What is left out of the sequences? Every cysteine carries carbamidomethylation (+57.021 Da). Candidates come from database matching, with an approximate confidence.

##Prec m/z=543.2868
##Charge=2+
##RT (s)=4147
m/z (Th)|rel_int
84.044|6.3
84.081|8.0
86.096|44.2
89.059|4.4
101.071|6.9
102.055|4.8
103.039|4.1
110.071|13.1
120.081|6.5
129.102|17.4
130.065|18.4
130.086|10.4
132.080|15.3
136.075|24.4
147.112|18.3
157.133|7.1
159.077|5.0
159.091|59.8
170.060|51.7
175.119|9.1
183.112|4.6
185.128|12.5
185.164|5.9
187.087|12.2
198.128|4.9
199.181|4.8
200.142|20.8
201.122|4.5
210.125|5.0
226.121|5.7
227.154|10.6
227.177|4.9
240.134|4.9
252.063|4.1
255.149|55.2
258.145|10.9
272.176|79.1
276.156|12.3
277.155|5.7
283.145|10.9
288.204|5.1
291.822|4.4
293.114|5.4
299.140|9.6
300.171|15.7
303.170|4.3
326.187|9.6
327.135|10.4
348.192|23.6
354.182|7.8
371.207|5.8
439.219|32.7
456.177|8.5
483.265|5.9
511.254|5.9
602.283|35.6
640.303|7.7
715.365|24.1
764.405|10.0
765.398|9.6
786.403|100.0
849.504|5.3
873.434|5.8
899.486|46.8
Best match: WLAIYYEK
Confidence in the match: secure, 99%
Formula: C55H76N10O13
Calculated monoisotopic mass: 1084.5593 Da
Precursor mass error: -0.3 ppm
Share of listed intensity explained: 64%
Backbone bonds with an ion: 7 of 7
Neutral mass: 1084.559 Da
Peak identities:
m/z 84.044: immonium E-H2O
m/z 84.081: immonium K-NH3
m/z 86.096: immonium L/I
m/z 102.055: immonium E
m/z 129.102: y1-H2O
m/z 130.086: y1-NH3
m/z 136.075: immonium Y
m/z 147.112: y1
m/z 157.133: internal LA-CO
m/z 159.091: immonium W
m/z 185.128: internal LA
m/z 258.145: y2-H2O
m/z 272.176: a2
m/z 276.156: y2
m/z 277.155: internal IY
m/z 293.114: internal YE
m/z 299.140: internal YY-CO
m/z 300.171: b2
m/z 327.135: internal YY
m/z 348.192: internal AIY
m/z 371.207: b3
m/z 439.219: y3
m/z 456.177: internal YYE
m/z 511.254: internal AIYY
m/z 602.283: y4
m/z 715.365: y5
m/z 786.403: y6
m/z 899.486: y7

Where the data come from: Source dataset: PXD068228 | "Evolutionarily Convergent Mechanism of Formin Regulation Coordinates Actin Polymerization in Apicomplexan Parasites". Sample source (organism): Toxoplasma gondii ME49. Sample conditions: strain: ME49; extract: in-gel tryptic digest. Digestion enzyme: trypsin. Spectra from Orbitrap Eclipse.